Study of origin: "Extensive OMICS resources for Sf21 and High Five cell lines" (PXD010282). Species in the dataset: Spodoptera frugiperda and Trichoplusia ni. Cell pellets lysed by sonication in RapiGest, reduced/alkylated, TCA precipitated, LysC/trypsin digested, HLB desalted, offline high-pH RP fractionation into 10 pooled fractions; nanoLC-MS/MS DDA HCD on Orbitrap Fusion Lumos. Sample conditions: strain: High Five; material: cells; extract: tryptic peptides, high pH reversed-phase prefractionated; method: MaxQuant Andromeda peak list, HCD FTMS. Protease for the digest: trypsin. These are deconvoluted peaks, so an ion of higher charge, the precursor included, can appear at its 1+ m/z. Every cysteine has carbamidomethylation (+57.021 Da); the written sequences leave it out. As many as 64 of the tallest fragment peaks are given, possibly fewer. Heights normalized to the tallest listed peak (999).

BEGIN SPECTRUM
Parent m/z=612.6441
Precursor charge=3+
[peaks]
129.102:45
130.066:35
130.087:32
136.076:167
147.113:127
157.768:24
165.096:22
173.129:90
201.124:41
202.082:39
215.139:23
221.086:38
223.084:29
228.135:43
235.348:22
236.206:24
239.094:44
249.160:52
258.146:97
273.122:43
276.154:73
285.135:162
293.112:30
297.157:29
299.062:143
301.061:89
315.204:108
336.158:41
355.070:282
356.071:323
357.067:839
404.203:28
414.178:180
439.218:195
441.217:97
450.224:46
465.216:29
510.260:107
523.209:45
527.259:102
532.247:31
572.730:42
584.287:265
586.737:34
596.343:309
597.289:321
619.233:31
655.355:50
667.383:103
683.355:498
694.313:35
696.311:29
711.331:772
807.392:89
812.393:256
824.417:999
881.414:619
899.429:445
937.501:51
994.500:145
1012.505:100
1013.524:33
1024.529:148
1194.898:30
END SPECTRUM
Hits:
1. FHELGVESILNSAYEK 99%
Molecular formula: C83H126N20O27; Precursor error: +0.2 ppm; Backbone bonds with an ion: 14 of 15; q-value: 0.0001; Source protein: Armadillo repeat-containing protein 6 homolog isoform X1 (LOC113499232, A0A7E5W454); Organism: Trichoplusia ni; Observed mass: 1834.910 Da; Order not fixed by the main ion series: F1-H2
Explained peaks: 824.417 -> y7; 711.331 -> y6; 881.414 -> b8-H2O; 683.355 -> b6; 899.429 -> b8; 597.289 -> y5; 584.287 -> b5; 812.393 -> b7; 439.218 -> y3; 414.178 -> b3; 136.076 -> imm Y; 285.135 -> b2; 1024.529 -> y9; 994.500 -> b9-H2O; 147.113 -> y1; 510.260 -> y4; 527.259 -> b4; 1012.505 -> b9; 258.146 -> y2-H2O; 441.217 -> b8-H2O²⁺; 173.129 -> int(SI-CO); 807.392 -> y7-NH3; 276.154 -> y2; 937.501 -> y8; 655.355 -> a6; 450.224 -> b8²⁺; 129.102 -> y1-H2O; 273.122 -> int(NSA); 228.135 -> int(LN); 201.124 -> int(SI); 202.082 -> int(NS); 694.313 -> y6-NH3; 130.066 -> y2-NH3²⁺; 130.087 -> y1-NH3; 293.112 -> int(YE); 404.203 -> y7-NH3²⁺